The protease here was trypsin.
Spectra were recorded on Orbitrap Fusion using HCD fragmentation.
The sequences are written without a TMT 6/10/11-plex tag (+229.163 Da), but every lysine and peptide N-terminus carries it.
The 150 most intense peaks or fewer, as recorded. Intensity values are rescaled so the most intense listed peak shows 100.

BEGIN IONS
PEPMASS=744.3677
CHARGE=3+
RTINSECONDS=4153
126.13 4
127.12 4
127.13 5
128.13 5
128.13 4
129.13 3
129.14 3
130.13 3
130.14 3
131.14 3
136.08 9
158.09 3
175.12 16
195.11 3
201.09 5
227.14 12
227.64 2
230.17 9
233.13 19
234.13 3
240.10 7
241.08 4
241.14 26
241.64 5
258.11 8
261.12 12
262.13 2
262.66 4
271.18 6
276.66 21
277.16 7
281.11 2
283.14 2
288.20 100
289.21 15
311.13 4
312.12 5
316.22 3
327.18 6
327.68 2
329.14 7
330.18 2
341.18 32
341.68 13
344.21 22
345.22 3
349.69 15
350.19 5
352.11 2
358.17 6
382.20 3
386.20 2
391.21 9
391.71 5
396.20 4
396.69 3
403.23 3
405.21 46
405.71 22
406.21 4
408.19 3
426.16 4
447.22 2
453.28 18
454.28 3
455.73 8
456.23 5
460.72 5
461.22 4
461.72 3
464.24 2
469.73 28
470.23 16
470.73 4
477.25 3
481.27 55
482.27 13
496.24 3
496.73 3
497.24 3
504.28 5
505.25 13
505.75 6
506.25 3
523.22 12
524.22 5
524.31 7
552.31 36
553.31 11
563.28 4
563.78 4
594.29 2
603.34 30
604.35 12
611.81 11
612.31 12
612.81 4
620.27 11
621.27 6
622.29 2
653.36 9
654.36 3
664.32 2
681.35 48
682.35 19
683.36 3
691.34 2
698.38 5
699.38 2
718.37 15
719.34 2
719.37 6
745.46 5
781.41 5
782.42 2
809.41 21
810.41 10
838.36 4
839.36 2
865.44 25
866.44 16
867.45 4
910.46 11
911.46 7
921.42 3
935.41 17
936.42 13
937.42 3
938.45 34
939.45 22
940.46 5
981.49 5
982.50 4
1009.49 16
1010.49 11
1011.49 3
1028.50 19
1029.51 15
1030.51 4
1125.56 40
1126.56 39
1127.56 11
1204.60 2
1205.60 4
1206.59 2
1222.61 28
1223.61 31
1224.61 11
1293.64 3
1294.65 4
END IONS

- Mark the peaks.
  y1 +R 175.12
y2 +L 288.20
y3 +D 403.23
y4 +T 504.28
y5 +V 603.34
y6 +D 718.37
y7 +F 865.44
y8 +Y 1028.50
y9 +P 1125.56
y9++ 563.28
y10 +P 1222.61
y10++ 611.81
y11 +A 1293.64
b1 +N 344.21
b2 +H 481.27
b2++ 241.14
b3 +A 552.31
b3++ 276.66
b4 +E 681.35
b4++ 341.18
b5 +Q 809.41
b5++ 405.21
b6 +E 938.45
b6++ 469.73
b7 +A 1009.49
b7++ 505.25
y1-NH3 158.09
y2-NH3 271.18
y3-NH3 386.20
y10-H2O 1204.60
b2-NH3 464.24
b4-NH3 664.32
b5-H2O++ 396.20
b5-NH3++ 396.69
b6-NH3 921.42
b6-H2O++ 460.72
b6-NH3++ 461.22
b7-H2O++ 496.24
b7-NH3++ 496.73
a1 316.22
a2 453.28
a3 524.31
a4 653.36
a5 781.41
a6 910.46
a7 981.49
internal PP 195.11
internal AE 201.09
internal PY-CO 233.13
internal EQ-H2O 240.10
internal EQ 258.11
internal PY 261.12
internal AEQ-H2O 311.13
internal AEQ 329.14
internal PPY 358.17
internal PYF 408.19
internal YFD 426.16
internal PYFD 523.22
internal PPYFD 620.27
internal PYFDV 622.29
internal PPYFDV 719.34
immonium Y 136.08
tag ion 230.17
tag reporter 126.13
tag reporter 127.12
tag reporter 127.13
tag reporter 128.13
tag reporter 128.13
tag reporter 129.13
tag reporter 129.14
tag reporter 130.13
tag reporter 130.14
tag reporter 131.14
internal PY-CO isotope 234.13
b2++ isotope 241.64
internal PY isotope 262.13
b3++ isotope 277.16
y2 isotope 289.21
b4++ isotope 341.68
b1 isotope 345.22
b5++ isotope 405.71
b5++ 2nd isotope 406.21
a2 isotope 454.28
b6-NH3++ isotope 461.72
b6++ isotope 470.23
b6++ 2nd isotope 470.73
b2 isotope 482.27
b7-NH3++ isotope 497.24
b7++ isotope 505.75
b7++ 2nd isotope 506.25
internal PYFD isotope 524.22
b3 isotope 553.31
y9++ isotope 563.78
y5 isotope 604.35
y10++ isotope 612.31
y10++ 2nd isotope 612.81
internal PPYFD isotope 621.27
a4 isotope 654.36
b4 isotope 682.35
b4 2nd isotope 683.36
y6 isotope 719.37
a5 isotope 782.42
b5 isotope 810.41
y7 isotope 866.44
y7 2nd isotope 867.45
a6 isotope 911.46
b6 isotope 939.45
b6 2nd isotope 940.46
a7 isotope 982.50
b7 isotope 1010.49
b7 2nd isotope 1011.49
y8 isotope 1029.51
y8 2nd isotope 1030.51
y9 isotope 1126.56
y9 2nd isotope 1127.56
y10 isotope 1223.61
y10 2nd isotope 1224.61
y11 isotope 1294.65

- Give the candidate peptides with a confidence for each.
  1) NHAEQEAPPYFDVTDLR (prob. 0.99)